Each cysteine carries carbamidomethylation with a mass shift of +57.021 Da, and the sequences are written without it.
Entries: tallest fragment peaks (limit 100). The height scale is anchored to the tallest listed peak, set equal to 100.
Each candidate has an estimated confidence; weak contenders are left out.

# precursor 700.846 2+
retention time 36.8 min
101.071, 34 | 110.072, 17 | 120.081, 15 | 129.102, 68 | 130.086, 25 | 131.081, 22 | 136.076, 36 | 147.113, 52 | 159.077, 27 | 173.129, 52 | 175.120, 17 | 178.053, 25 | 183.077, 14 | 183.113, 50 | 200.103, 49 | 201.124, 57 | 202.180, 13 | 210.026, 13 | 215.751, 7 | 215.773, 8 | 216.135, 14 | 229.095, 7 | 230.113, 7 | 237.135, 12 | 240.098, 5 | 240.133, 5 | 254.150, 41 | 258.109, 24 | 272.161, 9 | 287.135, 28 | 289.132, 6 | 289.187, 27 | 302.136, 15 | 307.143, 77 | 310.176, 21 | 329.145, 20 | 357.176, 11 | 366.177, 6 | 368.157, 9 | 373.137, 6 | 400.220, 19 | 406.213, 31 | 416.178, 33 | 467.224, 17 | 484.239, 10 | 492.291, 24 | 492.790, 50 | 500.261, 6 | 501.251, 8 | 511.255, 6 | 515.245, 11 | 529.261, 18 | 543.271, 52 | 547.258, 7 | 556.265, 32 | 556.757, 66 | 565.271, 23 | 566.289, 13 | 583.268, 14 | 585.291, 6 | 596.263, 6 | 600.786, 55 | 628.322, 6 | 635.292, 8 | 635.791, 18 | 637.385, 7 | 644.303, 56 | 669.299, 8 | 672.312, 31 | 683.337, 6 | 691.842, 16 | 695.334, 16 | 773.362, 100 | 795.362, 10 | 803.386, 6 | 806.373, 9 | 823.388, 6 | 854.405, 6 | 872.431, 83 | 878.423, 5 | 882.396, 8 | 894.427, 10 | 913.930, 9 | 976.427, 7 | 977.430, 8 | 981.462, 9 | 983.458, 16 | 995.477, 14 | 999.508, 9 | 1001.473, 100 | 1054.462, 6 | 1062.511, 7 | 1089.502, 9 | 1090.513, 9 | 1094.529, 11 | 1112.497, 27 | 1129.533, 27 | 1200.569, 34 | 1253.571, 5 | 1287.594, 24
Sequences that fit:
1. ISAQEVTEHVCK - 0.99
Calculated monoisotopic mass: 1399.6766 Da | Share of listed intensity explained: 73% | Bond coverage: 11 of 11 | Taxon: Ectocarpus siliculosus
Matched peaks: y8 1001.473, y6 773.362, y7 872.431, y2 307.143, y1-H2O 129.102, y9-NH3²⁺ 556.757, b2 201.124, y11²⁺ 644.303, y10²⁺ 600.786, y4 543.271, a2 173.129, y1 147.113, b2-H2O 183.113, AQ internal 200.103, b3-H2O 254.150, immonium Q 101.071, y10 1200.569, SAQE internal 416.178, y9-H2O²⁺ 556.265, y5 672.312, y3 406.213, SAQ internal 287.135, SA internal 159.077, y9 1129.533, y9-NH3 1112.497, y1-NH3 130.086, y11 1287.594, QE internal 258.109, y9²⁺ 565.271, SA-CO internal 131.081, AQE internal 329.145, b4 400.220, b5 529.261, y11-NH3²⁺ 635.791, VTEH internal 467.224, immonium H 110.072, prec-H2O²⁺ 691.842, y8-H2O 983.458, b9 995.477, HV internal 237.135, QEV internal 357.176, TEH internal 368.157, b3 272.161, y11-H2O²⁺ 635.292, QE-CO internal 230.113, b5-H2O 511.255, b6 628.322, y2-H2O 289.132, EHV internal 366.177, QE-H2O internal 240.098

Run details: The sample analysed here came from Ectocarpus siliculosus. Cleaved with trypsin. Instrument and fragmentation method: Q Exactive HF-X, HCD.